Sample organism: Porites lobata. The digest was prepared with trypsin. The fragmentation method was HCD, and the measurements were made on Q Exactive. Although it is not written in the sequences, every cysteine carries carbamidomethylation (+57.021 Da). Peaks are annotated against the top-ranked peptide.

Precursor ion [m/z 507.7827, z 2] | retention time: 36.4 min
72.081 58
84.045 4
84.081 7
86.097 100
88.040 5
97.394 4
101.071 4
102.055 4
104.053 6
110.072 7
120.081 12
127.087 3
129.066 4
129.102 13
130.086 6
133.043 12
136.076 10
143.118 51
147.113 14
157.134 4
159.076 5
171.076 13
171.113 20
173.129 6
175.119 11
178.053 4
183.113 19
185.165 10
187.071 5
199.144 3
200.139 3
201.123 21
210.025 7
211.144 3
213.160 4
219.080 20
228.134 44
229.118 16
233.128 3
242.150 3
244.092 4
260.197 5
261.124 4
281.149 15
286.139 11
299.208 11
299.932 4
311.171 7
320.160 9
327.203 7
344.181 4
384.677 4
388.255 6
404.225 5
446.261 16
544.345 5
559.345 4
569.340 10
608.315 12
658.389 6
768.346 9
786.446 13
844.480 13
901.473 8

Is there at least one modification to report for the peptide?
Nope.

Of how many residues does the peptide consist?
Its length is 11 residues.

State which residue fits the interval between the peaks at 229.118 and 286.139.
The two peaks differ by 57.021; this matches glycine (G), residue mass 57.021.

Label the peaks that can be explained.
m/z 72.081: V immonium
m/z 84.081: K-NH3 immonium
m/z 86.097: L/I immonium
m/z 88.040: D immonium
m/z 129.102: y1-H2O
m/z 130.086: y1-NH3
m/z 147.113: y1
m/z 201.123: a2
m/z 228.134: internal VGA
m/z 229.118: b2
m/z 242.150: internal GAL
m/z 244.092: internal DGA
m/z 260.197: y2
m/z 286.139: b3
m/z 388.255: y4
m/z 544.345: y6
m/z 658.389: y7
m/z 786.446: y9
m/z 901.473: y10

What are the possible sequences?
* LDGANGVGALK: 99%

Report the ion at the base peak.
The peak at m/z 86.097 comes from L/I immonium, that is, the immonium ion of leucine or isoleucine.